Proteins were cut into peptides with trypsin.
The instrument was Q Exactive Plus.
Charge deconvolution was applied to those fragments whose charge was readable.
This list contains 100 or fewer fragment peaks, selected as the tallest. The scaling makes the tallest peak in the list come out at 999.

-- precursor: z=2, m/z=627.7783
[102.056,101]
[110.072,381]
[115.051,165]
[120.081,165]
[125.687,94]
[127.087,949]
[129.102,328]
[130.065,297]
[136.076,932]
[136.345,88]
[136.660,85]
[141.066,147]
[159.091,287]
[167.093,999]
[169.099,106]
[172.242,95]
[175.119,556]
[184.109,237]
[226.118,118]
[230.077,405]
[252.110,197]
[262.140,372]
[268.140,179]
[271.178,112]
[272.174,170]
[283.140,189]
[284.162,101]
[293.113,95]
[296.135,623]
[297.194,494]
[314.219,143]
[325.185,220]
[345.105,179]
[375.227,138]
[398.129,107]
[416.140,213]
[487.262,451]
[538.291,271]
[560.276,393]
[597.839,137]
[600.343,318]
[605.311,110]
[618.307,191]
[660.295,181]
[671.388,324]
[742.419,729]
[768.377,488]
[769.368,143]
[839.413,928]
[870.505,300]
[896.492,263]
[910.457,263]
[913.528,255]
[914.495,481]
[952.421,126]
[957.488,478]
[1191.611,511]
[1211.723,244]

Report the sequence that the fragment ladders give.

Since the precursor at m/z 627.7783 has charge 2+, its neutral mass is 1253.542 Da.

y ladder, read from the C-terminal end, beginning with water plus a proton (19.018):
y2 262.140: +243.122 = perhaps D + K, or R + S (order unknown)
y3 375.227: +113.087 = L/I
y4 538.291: +163.064 = Y
y6 768.377: +230.086 = perhaps E + T (order unknown)
y7 839.413: +71.036 = A
y8 910.457: +71.044 = A
What is left from the last y ion to MH+: 344.09 = a stretch of undetermined residues

Reading from the N-terminal end, the b series starts at a proton (1.007):
b ion 115.051: +114.044 = a mass that would fit N, or G + G
b ion 230.077: +115.026 = D
b ion 345.105: +115.028 = D
b ion 416.140: +71.035 = A

From these steps alone: (114.044 Da)DDAA(230.086 Da)YL(243.122 Da). I and L are not distinguished.

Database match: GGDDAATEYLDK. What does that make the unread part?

114.044 Da is GG, whose residues add up to 114.043.
230.086 Da is TE, whose residues add up to 230.090.
243.122 Da is DK, whose residues add up to 243.122.
Calculated mass 1253.541 Da; observed 1253.542 Da.

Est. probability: 99%
Identified fragments: imm(Y) = 136.076, y7 = 839.413, y6 = 768.377, b3 = 230.077, y2 = 262.140, y1-H2O = 129.102, y4 = 538.291, y8 = 910.457, b5 = 416.140, b4 = 345.105, b2 = 115.051, y3 = 375.227, b5-H2O = 398.129, imm(E) = 102.056